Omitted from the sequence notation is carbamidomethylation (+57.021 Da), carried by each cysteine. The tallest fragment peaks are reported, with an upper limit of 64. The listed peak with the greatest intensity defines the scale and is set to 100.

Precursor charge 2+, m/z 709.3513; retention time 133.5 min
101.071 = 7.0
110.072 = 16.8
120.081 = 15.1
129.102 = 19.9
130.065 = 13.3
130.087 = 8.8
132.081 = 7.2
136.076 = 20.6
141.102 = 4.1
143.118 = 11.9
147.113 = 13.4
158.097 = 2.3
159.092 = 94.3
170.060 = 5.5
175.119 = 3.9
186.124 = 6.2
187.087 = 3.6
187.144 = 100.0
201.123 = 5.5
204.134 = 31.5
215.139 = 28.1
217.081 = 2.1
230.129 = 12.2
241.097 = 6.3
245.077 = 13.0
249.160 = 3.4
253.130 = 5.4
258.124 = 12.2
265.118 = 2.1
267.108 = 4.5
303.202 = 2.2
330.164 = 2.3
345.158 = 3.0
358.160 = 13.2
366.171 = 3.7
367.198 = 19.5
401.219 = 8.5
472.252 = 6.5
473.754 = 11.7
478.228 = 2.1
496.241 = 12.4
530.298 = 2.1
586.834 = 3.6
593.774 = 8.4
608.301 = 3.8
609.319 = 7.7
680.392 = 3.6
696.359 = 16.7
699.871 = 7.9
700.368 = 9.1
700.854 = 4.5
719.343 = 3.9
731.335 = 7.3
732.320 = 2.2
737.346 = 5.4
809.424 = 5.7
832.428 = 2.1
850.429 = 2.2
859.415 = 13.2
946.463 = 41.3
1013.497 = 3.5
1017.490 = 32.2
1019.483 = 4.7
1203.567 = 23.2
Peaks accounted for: 147.11 [y1]; 204.13 [y2]; 367.20 [y3]; 496.24 [y4]; 609.32 [y5]; 696.36 [y6]; 859.42 [y7]; 1017.49 [y9]; 1203.57 [y10]; 215.14 [b2]; 401.22 [b3]; 472.25 [b4]; 129.10 [y1-H2O]; 130.09 [y1-NH3]; 186.12 [y2-H2O]; 478.23 [y4-H2O]; 593.77 [y10-NH3++]; 187.14 [a2]; 201.12 [int(SL)]; 230.13 [int(WA-CO)]; 258.12 [int(WA)]; 330.16 [int(SLE)]; 345.16 [int(WAS)]; 136.08 [Y immonium]; 159.09 [W immonium]
Best match: TLWASYSLEYGK [almost certain]
Modified residues: none; Molecular formula: C67H96N14O20; Error: -3.2 ppm; Intensity explained: 65%; Protein: Adenine phosphoribosyltransferase (APRT, P07741); Position in protein: 96-107; Organism: Homo sapiens; Measured neutral mass: 1416.688 Da; Residues whose order the peaks leave open: T1-L2

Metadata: organism=Homo sapiens. Ion dissociation was performed by HCD.